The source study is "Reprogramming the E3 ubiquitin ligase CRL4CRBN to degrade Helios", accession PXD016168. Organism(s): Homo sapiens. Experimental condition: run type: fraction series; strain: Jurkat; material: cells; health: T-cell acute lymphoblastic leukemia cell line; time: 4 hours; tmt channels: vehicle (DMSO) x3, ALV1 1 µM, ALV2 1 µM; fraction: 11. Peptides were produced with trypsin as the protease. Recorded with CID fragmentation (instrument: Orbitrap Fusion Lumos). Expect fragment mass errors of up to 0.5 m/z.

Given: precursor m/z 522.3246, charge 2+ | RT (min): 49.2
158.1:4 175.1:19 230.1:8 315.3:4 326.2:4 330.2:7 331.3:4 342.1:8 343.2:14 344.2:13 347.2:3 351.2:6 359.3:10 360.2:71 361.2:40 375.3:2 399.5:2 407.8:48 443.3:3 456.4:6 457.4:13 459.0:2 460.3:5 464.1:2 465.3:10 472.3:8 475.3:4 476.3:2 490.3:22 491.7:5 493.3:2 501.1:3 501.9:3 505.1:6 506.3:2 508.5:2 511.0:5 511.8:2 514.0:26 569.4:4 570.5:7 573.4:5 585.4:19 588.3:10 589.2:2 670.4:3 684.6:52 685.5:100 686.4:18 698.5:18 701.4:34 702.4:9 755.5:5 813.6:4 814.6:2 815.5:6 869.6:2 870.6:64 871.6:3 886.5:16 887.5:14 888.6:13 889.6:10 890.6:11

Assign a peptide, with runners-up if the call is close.
(tmt)-LLIDQGR (confidence 90%)

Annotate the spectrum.
y1-NH3 158.1; y1 175.1; a1 315.3; y3-H2O or y6-H2O++ 342.1; b1 or y3-NH3 343.2; y6++ 351.2; y3 360.2; b2 456.4; y4 475.3; b3 569.4; y5 588.3; y5 isotope 589.2; b4 684.6; y6 701.4; y6 isotope 702.4; b6 869.6